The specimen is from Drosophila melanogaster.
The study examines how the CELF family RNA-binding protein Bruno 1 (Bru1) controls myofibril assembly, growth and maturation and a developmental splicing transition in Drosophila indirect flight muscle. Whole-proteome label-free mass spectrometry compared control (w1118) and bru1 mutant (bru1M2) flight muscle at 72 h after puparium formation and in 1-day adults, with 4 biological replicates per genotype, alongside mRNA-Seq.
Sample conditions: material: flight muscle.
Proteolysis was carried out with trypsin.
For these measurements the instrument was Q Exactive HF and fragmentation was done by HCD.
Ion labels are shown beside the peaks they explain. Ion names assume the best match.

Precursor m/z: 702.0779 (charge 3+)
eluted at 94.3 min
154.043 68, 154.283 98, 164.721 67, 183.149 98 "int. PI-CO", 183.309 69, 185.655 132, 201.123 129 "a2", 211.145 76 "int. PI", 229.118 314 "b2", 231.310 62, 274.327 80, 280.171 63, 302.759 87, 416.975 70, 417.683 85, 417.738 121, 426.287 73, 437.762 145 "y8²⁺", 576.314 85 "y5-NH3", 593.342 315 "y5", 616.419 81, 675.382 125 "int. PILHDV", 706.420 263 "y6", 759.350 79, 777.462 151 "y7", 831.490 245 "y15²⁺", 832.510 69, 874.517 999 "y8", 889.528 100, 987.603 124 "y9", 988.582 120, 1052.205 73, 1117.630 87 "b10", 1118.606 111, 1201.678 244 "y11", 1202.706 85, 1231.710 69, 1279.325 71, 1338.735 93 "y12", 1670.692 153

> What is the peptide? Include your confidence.
* IDLTPILHDVLPALGTFLR, 99%

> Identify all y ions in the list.
y5, y6, y7, y8, y9, y11, y12 and y15.

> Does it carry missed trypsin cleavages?
No, none.

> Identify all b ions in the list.
b2 and b10.

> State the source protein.
Cullin-associated NEDD8-dissociated protein 1 (Cand1, Q9VKY2), residues 641 to 659.